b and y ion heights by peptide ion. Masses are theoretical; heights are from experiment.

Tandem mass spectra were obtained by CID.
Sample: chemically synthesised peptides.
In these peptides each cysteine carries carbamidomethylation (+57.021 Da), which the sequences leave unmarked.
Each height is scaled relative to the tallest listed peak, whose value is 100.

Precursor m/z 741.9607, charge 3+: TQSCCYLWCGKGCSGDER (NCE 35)
230.114 5 b2
282.125 1 y5^2
304.162 10 y2
454.698 1 y8^2
483.209 3 y9^2
563.242 8 y5
637.207 1 b5
656.264 11 y11^2
712.806 4 y12^2
722.794 1 b11^2
723.273 3 y6
780.294 3 y7
794.338 4 y13^2
800.270 1 b6
874.836 7 b14^2
903.347 1 b15^2
954.368 14 y15^2
960.860 11 b16^2
965.411 1 y9
997.884 100 y16^2
1025.381 3 b17^2
1099.434 1 b8

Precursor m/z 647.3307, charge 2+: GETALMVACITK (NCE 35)
248.160 11 y2
288.119 5 b3
359.156 5 b4
361.245 6 y3
472.240 26 b5
521.275 100 y4
554.299 9 y10^2
592.312 55 y5
603.281 25 b6
618.820 13 y11^2
691.381 43 y6
702.349 37 b7
773.386 75 b8
822.421 57 y7
933.417 8 b9
935.505 26 y8
1006.542 8 y9
1046.501 25 b10
1107.590 5 y10
1147.549 39 b11

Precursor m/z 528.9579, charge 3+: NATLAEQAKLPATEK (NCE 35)
186.087 6 b2
287.135 2 b3
400.219 2 b4
429.258 2 y8^2
471.256 2 b5
493.287 2 y9^2
520.790 8 b10^2
545.293 2 y5
557.809 4 y10^2
593.327 22 y11^2
649.869 37 y12^2
658.377 1 y6
700.393 100 y13^2
735.912 5 y14^2

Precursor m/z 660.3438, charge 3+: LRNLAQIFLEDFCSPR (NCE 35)
272.172 15 y2
333.655 1 y5^2
348.711 2 b6^2
359.204 48 y3
391.169 3 y6^2
405.253 8 b7^2
455.690 5 y7^2
478.787 32 b8^2
497.319 2 b4
512.232 15 y8^2
519.234 31 y4
535.329 33 b9^2
568.357 4 b5
585.766 21 y9^2
599.851 23 b10^2
642.308 8 y10^2
666.303 17 y5
696.415 11 b6
706.337 2 y11^2
730.898 32 b12^2
781.330 41 y6
798.398 7 y13^2
809.499 17 b7
810.914 100 b13^2
854.430 42 b14^2
855.419 4 y14^2
902.956 1 b15^2
910.372 46 y7
933.470 1 y15^2
956.568 17 b8
1023.456 20 y8
1069.652 6 b9
1170.525 6 y9
1198.694 2 b10
1313.721 2 b11

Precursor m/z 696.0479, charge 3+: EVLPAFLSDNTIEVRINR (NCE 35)
229.118 3 b2
342.202 3 b3
393.733 1 y6^2
450.275 1 y7^2
557.820 1 y9^2
615.333 5 y10^2
657.361 3 b6
658.849 38 y11^2
770.445 3 b7
788.926 34 y13^2
824.444 7 y14^2
857.477 1 b8
872.971 100 y15^2
929.513 17 y16^2